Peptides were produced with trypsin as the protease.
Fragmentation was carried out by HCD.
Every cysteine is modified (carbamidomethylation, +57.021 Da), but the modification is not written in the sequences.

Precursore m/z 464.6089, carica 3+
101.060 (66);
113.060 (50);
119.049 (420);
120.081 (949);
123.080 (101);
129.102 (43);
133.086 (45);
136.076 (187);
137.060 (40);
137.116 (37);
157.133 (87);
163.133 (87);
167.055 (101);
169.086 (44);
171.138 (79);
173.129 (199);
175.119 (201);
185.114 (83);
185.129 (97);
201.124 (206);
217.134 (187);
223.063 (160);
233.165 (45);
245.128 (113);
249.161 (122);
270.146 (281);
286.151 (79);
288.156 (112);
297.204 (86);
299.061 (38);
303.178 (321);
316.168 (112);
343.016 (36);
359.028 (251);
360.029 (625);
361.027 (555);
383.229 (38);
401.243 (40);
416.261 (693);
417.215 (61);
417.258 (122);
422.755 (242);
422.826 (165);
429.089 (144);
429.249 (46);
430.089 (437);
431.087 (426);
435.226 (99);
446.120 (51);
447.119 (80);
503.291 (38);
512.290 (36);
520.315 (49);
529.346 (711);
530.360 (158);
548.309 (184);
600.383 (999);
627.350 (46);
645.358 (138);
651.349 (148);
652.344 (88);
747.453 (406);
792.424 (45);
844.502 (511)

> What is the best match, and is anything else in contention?
LSSLFPFALLQR
Estimated confidence: 99%
Alternative assignments: none close

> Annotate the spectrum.
600.383 [y5], 120.081 [imm F], 529.346 [y4], 416.261 [y3], 844.502 [y7], 747.453 [y6], 303.178 [y2], 270.146 [b3-H2O], 422.755 [y7 2+], 201.124 [b2], 175.119 [y1], 173.129 [a2], 217.134 [int FP-CO], 548.309 [b5], 645.358 [b6], 245.128 [int FP], 288.156 [b3], 316.168 [int PFA], 435.226 [int SSLF], 185.129 [int AL], 157.133 [int AL-CO], 286.151 [y2-NH3], 520.315 [a5], 627.350 [b6-H2O], 429.249 [int PFAL], 792.424 [b7], 401.243 [b4], 383.229 [b4-H2O]